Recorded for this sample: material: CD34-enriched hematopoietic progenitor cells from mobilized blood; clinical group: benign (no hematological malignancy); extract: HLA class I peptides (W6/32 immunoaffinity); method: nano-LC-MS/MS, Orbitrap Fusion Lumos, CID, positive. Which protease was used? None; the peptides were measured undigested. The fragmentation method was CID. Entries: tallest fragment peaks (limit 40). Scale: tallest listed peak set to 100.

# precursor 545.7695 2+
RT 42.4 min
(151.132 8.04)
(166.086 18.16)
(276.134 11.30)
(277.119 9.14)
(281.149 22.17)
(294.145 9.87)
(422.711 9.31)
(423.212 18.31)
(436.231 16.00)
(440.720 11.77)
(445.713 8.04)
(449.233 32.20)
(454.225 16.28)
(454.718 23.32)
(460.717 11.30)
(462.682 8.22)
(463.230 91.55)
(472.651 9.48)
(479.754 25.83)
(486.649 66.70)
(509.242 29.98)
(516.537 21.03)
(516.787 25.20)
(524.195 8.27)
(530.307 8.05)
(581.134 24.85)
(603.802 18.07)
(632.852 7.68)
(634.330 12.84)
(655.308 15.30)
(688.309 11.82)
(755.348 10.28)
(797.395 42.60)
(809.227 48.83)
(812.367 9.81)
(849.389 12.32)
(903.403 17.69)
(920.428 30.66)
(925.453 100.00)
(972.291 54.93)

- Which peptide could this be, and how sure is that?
  GIAGHPTYQF, 99%

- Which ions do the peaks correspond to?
  y1 at 166.086, y2-H2O at 276.134, y2-NH3 at 277.119, y2 at 294.145, b5 at 436.231, b9-H2O²⁺ at 454.225, b9-NH3²⁺ at 454.718, y8²⁺ at 460.717, b9²⁺ at 463.230, b7 at 634.330, y5 at 655.308, b8 at 797.395, y7 at 849.389, y8-NH3 at 903.403, y8 at 920.428, b9 at 925.453

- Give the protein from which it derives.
  Dual specificity tyrosine-phosphorylation-regulated kinase 1A (DYRK1A, Q13627), residues 713 to 722.

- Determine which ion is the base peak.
  The signal at m/z 925.453 corresponds to b9, namely the first 9 residues (GIAGHPTYQ), charge 1+.

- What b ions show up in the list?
  b5, b7, b8 and b9.

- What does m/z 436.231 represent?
  The ion b5 gives the peak at m/z 436.231; it corresponds to the first 5 residues (GIAGH), charge 1+.